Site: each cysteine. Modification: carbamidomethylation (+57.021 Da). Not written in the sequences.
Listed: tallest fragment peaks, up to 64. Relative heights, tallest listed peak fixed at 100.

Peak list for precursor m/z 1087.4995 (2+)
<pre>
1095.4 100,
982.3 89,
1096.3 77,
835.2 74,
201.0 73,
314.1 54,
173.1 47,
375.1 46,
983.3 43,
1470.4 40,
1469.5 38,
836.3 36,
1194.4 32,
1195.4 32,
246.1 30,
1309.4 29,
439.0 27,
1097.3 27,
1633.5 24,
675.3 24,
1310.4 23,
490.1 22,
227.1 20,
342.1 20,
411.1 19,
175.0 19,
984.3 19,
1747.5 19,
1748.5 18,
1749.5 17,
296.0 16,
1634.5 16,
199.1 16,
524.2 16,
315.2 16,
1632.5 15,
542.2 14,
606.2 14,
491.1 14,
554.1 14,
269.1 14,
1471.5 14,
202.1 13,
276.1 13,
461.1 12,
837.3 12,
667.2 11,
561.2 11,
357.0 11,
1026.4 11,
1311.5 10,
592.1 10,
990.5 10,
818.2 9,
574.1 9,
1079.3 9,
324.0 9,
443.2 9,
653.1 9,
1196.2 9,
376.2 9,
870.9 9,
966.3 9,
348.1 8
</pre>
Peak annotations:
173.1  a_2
175.0  y_1
201.0  b_2
246.1  y_2
296.0  b_3-H2O
314.1  b_3
357.0  y_3-H2O
375.1  y_3
376.2  y_3 isotope
490.1  y_4
524.2  b_5-H2O
542.2  b_5
561.2  y_5
675.3  y_6
818.2  y_7-NH3
835.2  y_7
836.3  y_7 isotope
982.3  y_8
983.3  y_8 isotope
1079.3  b_9
1095.4  y_9
1096.3  y_9 isotope
1194.4  y_10
1309.4  y_11
1310.4  y_11 isotope
1469.5  y_12
1470.4  y_12 isotope
1632.5  y_13
1747.5  y_14
1748.5  y_14 isotope
Top candidate: SLLLDYCDVLFCNADEAR
How sure: confident
Mods: only the fixed ones; Formula: C93H144N24O32S2; Calculated mass: 2172.9820 Da; Precursor mass error: +1.1 ppm; Bonds covered: 16 of 17; Protein: PfkB (Tery_3284, Q10ZC8); Order not shown by the fragments: S1-L2

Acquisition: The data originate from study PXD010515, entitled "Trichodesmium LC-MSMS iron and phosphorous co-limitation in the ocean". Derived from Trichodesmium erythraeum IMS101. Digestion was done with trypsin. Recorded on Orbitrap Fusion. MS2 resolution: low (0.5 m/z tolerance).